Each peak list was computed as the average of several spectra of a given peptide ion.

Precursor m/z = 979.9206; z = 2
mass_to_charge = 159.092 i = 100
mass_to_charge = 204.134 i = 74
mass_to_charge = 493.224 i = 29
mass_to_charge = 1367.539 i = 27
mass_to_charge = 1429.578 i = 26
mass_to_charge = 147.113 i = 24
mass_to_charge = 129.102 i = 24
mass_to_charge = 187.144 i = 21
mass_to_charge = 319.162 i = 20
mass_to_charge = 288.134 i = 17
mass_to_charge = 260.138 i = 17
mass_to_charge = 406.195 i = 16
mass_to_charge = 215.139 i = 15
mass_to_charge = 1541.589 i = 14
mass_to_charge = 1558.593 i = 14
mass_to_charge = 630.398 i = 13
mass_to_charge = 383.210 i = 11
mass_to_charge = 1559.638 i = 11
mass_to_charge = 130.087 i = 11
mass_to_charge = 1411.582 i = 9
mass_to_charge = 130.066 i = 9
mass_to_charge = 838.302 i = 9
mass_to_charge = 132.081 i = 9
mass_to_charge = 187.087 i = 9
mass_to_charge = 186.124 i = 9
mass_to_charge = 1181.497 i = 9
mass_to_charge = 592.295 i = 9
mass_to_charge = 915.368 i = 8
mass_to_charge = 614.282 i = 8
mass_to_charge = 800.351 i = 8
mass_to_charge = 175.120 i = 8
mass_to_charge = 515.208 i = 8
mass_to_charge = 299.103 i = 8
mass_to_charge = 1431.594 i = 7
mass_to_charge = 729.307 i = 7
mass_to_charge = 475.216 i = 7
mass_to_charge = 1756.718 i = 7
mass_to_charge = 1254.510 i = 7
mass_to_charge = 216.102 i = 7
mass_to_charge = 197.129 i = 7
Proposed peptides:
1. ITWEGSQNQDADVSSDGK with a sodium ion in place of a proton (+21.982 Da) (unlocalised) [secure, 99%]
Source protein: Tol-Pal system protein TolB (tolB, P0A855); Position in protein: 327-344
Identified fragments: 159.09 (Imm-W); 204.13 (y2); 493.22 (y5); 1367.54 (b12); 1429.58 (y14); 147.11 (y1); 129.10 (y1-18); 187.14 (a2); 319.16 (y3); 288.13 (internal TW); 260.14 (internal TW-28); 406.20 (y4); 215.14 (b2); 1541.59 (y15-17); 383.21 (b3-18); 130.09 (y1-17); 1411.58 (y14-18); 186.12 (y2-18); 592.30 (y6); 915.37 (y9); 729.31 (y7); 475.22 (y5-18); 216.10 (internal SQ); 197.13 (b2-18)

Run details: This one is from Escherichia coli. The data were collected using HCD fragmentation.